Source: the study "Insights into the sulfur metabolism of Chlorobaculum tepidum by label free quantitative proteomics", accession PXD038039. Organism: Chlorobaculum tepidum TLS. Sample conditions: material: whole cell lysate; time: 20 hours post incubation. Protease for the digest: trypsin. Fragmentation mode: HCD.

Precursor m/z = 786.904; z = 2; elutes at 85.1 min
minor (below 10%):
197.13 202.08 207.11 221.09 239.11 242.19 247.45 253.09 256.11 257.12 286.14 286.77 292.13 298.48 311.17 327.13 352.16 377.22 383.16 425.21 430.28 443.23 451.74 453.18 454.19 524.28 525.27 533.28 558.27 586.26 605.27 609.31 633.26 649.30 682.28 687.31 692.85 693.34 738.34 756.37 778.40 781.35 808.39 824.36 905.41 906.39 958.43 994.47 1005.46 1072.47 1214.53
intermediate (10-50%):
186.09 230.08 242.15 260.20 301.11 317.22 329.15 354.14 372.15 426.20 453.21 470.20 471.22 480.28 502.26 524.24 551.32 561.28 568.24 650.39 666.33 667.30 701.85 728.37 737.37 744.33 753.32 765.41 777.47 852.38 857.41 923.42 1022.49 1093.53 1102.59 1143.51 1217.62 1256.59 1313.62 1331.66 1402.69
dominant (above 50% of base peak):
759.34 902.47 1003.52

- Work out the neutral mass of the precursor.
  Computed: 1571.793 Da. Method: (m/z − 1.00728) × 2.

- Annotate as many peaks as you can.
  260.20 y(2), 317.22 y(3), 480.28 y(4), 551.32 y(5), 650.39 y(6), 765.41 y(7), 902.47 y(8), 451.74 y(8)^2, 1003.52 y(9), 502.26 y(9)^2, 1102.59 y(10), 1217.62 y(11), 609.31 y(11)^2, 1331.66 y(12), 666.33 y(12)^2, 1402.69 y(13), 701.85 y(13)^2, 737.37 y(14)^2, 242.15 b(3), 471.22 b(5), 808.39 b(8), 923.42 b(9), 1022.49 b(10), 1093.53 b(11), 1256.59 b(12), 1313.62 b(13), 242.19 y(2)-H2O, 443.23 y(8)-NH3^2, 692.85 y(13)-H2O^2, 693.34 y(13)-NH3^2, 728.37 y(14)-H2O^2, 453.21 b(5)-H2O, 454.19 b(5)-NH3, 905.41 b(9)-H2O, 906.39 b(9)-NH3, 1005.46 b(10)-NH3, 778.40 p-NH3^2, 186.09 int(AN), 202.08 int(ND-CO), 221.09 int(YG), 230.08 int(ND), 239.11 int(TH), 253.09 int(HD), 257.12 int(AAN), 286.14 int(DVA), 292.13 int(AYG), 301.11 int(AND), 329.15 int(NDV), 352.16 int(HDV), 354.14 int(THD), 372.15 int(AAND)

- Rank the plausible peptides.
  VAANDVTHDVAYGIK
Confidence: 99%

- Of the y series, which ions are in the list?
  y2, y3, y4, y5, y6, y7, y8, y9, y10, y11, y12, y13 and y14.

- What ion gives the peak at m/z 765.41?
  You are looking at y(7) at m/z 765.41, which corresponds to the last 7 residues (DVAYGIK), charge 1+.

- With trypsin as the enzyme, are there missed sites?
  Zero missed sites.